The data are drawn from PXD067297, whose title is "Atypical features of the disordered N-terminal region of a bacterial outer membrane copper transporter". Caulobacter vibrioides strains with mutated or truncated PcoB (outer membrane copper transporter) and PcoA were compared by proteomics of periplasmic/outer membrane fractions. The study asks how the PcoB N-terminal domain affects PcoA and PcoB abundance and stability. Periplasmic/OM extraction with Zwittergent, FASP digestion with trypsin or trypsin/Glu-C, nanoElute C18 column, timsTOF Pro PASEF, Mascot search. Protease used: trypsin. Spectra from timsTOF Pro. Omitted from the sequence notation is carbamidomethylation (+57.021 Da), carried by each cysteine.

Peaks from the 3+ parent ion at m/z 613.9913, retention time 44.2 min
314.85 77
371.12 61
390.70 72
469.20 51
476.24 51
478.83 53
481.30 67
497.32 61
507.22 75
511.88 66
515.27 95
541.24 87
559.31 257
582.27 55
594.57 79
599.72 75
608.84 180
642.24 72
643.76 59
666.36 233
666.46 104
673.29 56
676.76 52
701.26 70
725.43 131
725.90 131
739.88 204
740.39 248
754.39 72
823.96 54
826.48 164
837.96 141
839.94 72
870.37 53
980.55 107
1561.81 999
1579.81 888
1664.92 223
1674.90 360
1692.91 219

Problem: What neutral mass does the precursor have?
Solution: In daltons, 1838.952, from (m/z − 1.00728) × 3.

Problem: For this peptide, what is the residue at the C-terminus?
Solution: Glutamate, E.

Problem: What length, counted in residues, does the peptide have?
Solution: Number of residues: 16.

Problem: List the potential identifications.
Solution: RLNIIDTPGHVDFTIE
How sure: 0.99

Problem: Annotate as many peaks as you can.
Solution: 497.32 b4 | 725.43 b6 | 826.48 b7 | 980.55 b9 | 559.31 b10++ | 608.84 b11++ | 666.36 b12++ | 739.88 b13++ | 1579.81 b14 | 1692.91 b15 | 1561.81 b14-H2O | 1674.90 b15-H2O | 837.96 b15-H2O++ | 1664.92 a15 | 740.39 b13++ M+1

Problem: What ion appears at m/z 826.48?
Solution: m/z 826.48 corresponds to b7, i.e. the first 7 residues (RLNIIDT), charge 1+.